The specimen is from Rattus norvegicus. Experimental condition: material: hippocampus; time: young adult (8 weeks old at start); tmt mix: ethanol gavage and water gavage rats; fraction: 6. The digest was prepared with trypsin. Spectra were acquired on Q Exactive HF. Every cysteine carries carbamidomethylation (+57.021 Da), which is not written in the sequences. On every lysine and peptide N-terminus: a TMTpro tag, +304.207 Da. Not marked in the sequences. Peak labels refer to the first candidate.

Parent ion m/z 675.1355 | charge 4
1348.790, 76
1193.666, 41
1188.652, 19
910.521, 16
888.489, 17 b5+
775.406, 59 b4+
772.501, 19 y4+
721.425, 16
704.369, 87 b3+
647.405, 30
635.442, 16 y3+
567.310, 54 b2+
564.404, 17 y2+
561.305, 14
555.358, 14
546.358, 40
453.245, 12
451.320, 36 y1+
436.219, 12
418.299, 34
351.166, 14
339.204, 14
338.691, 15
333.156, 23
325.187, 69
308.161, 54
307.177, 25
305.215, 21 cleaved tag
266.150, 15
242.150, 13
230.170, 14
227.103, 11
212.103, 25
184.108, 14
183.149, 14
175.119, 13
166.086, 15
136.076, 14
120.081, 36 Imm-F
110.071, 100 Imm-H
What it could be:
1) FDHALVPEENISGVIHALK (high)
Modifications: only the fixed ones
Bonds covered: 8 of 18
Source protein: Opposite strand transcription unit to Stag3 (Castor2, A6J0K8)
Protein positions: 304-322
Organism: Rattus norvegicus
Neutral mass: 2696.513 Da